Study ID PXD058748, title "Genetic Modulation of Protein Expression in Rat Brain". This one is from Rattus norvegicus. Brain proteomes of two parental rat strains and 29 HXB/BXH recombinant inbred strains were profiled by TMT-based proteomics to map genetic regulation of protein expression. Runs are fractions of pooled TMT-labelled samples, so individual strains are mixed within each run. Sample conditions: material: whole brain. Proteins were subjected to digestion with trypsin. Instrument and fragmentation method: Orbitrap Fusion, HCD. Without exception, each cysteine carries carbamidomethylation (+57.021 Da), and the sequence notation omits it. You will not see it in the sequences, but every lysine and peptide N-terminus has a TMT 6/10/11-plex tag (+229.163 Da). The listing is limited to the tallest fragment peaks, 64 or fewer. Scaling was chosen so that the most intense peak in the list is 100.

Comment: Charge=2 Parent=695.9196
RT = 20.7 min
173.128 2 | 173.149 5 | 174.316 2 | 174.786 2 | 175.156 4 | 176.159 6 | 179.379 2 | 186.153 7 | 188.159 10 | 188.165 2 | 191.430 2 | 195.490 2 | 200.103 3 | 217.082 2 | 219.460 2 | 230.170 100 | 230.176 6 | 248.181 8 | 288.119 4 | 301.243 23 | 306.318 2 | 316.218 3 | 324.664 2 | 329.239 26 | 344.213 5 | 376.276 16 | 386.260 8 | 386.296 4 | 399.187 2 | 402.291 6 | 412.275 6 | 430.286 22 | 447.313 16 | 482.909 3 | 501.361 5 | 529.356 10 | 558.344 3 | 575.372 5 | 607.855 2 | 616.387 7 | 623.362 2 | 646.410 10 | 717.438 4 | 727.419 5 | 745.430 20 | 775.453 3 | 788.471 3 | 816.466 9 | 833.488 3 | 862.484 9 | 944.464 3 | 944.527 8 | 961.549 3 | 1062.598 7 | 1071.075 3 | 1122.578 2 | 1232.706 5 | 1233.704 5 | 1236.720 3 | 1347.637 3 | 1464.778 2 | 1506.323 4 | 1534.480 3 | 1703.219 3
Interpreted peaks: y1 +K 376.276, y2 +A 447.313, y3 +Q 575.372, y4 +A 646.410, y5 +E 775.453, y6 +S 862.484, y7 +V 961.549, y8 +T 1062.598, b1 +V 329.239, b2 +T 430.286, b3 +V 529.356, b4 +S 616.387, b5 +E 745.430, b6 +A 816.466, b7 +Q 944.527, y3-NH3 558.344, b2-H2O 412.275, b5-H2O 727.419, a1 301.243, a2 402.291, a3 501.361, a5 717.438, a6 788.471, internal-AQ 200.103, internal-SE 217.082, internal-SEA 288.119, intact tag 230.170
Ranking:
1. VTVSEAQAK	secure
Molecular formula: C55[13C]8H109N13[15N]2O19
Explained intensity: 71%
Bonds covered: 8 of 8
Source protein: Sodium/potassium/calcium exchanger 2 (Slc24a2, O54701)
Taxon: Rattus norvegicus
Observed mass: 1389.825 Da